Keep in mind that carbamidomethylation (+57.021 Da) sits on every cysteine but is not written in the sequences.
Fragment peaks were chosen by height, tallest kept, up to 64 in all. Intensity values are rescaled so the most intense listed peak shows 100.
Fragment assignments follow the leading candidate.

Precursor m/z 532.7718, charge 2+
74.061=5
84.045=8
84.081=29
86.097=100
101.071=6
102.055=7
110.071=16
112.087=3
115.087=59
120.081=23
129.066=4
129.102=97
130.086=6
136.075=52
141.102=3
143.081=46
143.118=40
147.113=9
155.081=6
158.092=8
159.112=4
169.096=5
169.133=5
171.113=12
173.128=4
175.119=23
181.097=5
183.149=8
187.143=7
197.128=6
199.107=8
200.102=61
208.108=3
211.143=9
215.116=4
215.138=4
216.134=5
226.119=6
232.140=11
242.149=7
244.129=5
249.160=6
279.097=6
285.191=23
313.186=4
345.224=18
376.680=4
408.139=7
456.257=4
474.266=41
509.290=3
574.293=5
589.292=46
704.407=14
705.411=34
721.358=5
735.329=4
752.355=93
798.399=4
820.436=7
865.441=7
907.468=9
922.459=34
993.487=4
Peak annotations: y1 +R at 175.119 | y2 +G at 232.140 | y3 +L at 345.224 | y4 +E at 474.266 | y5 +D at 589.292 | y6 +Y at 752.355 | y6++ at 376.680 | y7 +L at 865.441 | y8 +G at 922.459 | b2 +AA at 143.081 | b3 +G at 200.102 | b4 +L at 313.186 | y1-NH3 at 158.092 | y2-NH3 at 215.116 | y4-H2O at 456.257 | y6-NH3 at 735.329 | a2 at 115.087 | a4 at 285.191 | int(AG-CO) at 101.071 | int(AG) at 129.066 | int(GL-CO) at 143.118 | int(GL) at 171.113 | int(AGL) at 242.149 | int(YD) at 279.097 | int(YDE) at 408.139 | imm. E-H2O at 84.045 | imm. L/I at 86.097 | imm. E at 102.055 | imm. R-NH3 at 112.087 | imm. Y at 136.075
Plausible peptides:
- AAGLYDELGR (confident)
Monoisotopic mass: 1063.5298 Da
Matched intensity: 67%
Protein match: Alpha-soluble NSF attachment protein (SNAP, B7G602)
Protein positions: 191-200
Taxon: Phaeodactylum tricornutum

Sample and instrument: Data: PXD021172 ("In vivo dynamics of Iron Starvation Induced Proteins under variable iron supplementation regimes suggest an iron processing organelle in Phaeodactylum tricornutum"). Organism(s): Phaeodactylum tricornutum. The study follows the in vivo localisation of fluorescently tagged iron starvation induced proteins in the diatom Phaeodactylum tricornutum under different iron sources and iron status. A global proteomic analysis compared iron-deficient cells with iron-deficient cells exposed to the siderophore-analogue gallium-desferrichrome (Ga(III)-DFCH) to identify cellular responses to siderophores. Recorded for this sample: material: cells. Digestion: trypsin. The data come from Q Exactive Plus.